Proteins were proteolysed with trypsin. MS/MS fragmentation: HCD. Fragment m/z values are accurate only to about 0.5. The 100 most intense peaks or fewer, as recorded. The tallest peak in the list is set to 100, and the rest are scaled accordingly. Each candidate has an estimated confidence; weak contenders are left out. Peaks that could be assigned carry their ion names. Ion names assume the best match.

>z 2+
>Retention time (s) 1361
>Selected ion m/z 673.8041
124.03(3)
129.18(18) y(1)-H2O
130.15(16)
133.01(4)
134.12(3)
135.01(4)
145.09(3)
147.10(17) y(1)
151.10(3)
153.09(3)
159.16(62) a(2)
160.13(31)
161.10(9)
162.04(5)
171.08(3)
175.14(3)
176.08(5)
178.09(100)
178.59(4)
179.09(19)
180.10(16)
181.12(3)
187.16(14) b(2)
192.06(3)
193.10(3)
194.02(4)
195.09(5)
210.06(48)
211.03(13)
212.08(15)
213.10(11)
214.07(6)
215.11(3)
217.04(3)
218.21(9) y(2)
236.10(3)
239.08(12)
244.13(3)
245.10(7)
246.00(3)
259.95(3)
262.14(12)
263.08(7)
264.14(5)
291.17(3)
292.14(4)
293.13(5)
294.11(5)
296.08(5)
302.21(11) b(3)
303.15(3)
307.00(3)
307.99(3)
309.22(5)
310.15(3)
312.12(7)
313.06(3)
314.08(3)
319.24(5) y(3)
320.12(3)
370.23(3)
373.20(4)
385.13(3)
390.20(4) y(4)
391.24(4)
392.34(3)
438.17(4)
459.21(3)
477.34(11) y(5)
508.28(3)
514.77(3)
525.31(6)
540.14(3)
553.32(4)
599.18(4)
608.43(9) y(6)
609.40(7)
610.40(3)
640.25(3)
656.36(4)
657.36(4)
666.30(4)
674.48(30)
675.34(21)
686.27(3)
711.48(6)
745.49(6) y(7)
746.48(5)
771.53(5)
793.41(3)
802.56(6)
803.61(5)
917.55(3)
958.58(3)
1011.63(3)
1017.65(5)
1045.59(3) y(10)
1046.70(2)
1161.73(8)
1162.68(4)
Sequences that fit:
1. SVDENGHMSATAK | 99%
Modifications: none
Calculated mass: 1345.5932 Da
Mass error: +0.3 ppm
Explained intensity: 21%